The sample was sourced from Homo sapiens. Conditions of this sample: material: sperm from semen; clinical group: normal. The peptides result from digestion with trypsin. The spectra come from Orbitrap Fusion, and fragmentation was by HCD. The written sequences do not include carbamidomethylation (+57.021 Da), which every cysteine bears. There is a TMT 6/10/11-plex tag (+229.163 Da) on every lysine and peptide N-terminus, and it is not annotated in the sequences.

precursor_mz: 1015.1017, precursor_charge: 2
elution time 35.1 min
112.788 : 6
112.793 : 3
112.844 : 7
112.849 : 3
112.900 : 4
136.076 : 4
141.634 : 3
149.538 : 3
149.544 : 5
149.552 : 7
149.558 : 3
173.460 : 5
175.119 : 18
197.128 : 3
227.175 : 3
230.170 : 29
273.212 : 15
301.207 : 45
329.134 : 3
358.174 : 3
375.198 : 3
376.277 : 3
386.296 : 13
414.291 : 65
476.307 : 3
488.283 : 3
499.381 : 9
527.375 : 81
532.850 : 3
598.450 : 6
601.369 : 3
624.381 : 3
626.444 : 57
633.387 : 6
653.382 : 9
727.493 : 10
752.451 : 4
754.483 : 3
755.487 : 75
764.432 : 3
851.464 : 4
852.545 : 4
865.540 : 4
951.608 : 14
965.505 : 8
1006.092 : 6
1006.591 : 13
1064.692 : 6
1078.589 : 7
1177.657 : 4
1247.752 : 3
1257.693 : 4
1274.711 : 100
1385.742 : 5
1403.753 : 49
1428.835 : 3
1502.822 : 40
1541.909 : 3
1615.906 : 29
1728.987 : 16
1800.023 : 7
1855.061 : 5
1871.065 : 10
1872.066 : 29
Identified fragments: 175.119 y1 +R | 375.198 y3 +AE | 488.283 y4 +L | 601.369 y5 +L | 764.432 y6 +Y | 851.464 y7 +S | 965.505 y8 +N | 1078.589 y9 +I | 1177.657 y10 +V | 1274.711 y11 +P | 1403.753 y12 +E | 1502.822 y13 +V | 1615.906 y14 +L | 1728.987 y15 +L | 301.207 b1 +A | 414.291 b2 +L | 527.375 b3 +L | 626.444 b4 +V | 755.487 b5 +E | 852.545 b6 +P | 951.608 b7 +V | 1064.692 b8 +I | 1428.835 b11 +NSY | 1541.909 b12 +L | 358.174 y3-NH3 | 1257.693 y11-NH3 | 1385.742 y12-H2O | 1247.752 b10-H2O | 273.212 a1 | 386.296 a2 | 499.381 a3 | 598.450 a4 | 727.493 a5 | 1006.092 prec-H2O(2+) | 1006.591 prec-NH3(2+) | 197.128 int(PV) | 227.175 int(LL) | 136.076 imm Y | 230.170 whole tag
What it could be: {"ALLVEPVINSYLLAER": "99%"}
Calculated monoisotopic mass: 2028.1822 Da
Error: +3.3 ppm
Share of listed intensity explained: 84%
Bonds covered: 14 of 15
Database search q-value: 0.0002
Species: Homo sapiens
Observed mass: 2028.189 Da